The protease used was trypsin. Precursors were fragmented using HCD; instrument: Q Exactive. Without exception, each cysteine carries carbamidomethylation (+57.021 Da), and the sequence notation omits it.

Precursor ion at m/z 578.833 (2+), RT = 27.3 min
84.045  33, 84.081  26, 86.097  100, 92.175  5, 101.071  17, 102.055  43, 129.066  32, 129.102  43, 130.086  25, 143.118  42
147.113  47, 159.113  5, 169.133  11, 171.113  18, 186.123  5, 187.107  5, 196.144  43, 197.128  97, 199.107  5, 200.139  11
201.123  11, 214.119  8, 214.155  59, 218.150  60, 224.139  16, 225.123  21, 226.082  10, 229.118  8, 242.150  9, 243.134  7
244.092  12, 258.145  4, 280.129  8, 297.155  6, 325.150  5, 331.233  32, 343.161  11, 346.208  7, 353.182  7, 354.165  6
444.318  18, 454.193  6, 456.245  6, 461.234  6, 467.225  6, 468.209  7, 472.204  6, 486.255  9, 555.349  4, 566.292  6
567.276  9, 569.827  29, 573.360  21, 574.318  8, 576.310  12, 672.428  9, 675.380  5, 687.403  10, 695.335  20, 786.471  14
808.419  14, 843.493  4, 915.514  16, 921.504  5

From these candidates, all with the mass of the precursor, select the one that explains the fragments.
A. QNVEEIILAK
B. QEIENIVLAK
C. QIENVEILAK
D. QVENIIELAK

C, that is, QIENVEILAK.

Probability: 99%
Assignments:
- 147.113: y1
- 218.150: y2
- 331.233: y3
- 444.318: y4
- 573.360: y5
- 672.428: y6
- 786.471: y7
- 915.514: y8
- 242.150: b2
- 129.102: y1-H2O
- 130.086: y1-NH3
- 200.139: y2-H2O
- 201.123: y2-NH3
- 555.349: y5-H2O
- 224.139: b2-H2O
- 225.123: b2-NH3
- 353.182: b3-H2O
- 354.165: b3-NH3
- 467.225: b4-H2O
- 468.209: b4-NH3
- 566.292: b5-H2O
- 567.276: b5-NH3
- 695.335: b6-H2O
- 808.419: b7-H2O
- 921.504: b8-H2O
- 101.071: a1
- 214.155: a2
- 569.827: precursor-H2O 2+
- 186.123: int NV-CO
- 214.119: int NV
- 226.082: int EN-H2O
- 229.118: int VE
- 243.134: int IE
- 244.092: int EN
- 325.150: int ENV-H2O
- 343.161: int ENV
- 456.245: int IENV
- 472.204: int ENVE
- 84.045: immonium E-H2O
- 84.081: immonium K-NH3
- 86.097: immonium L/I
- 102.055: immonium E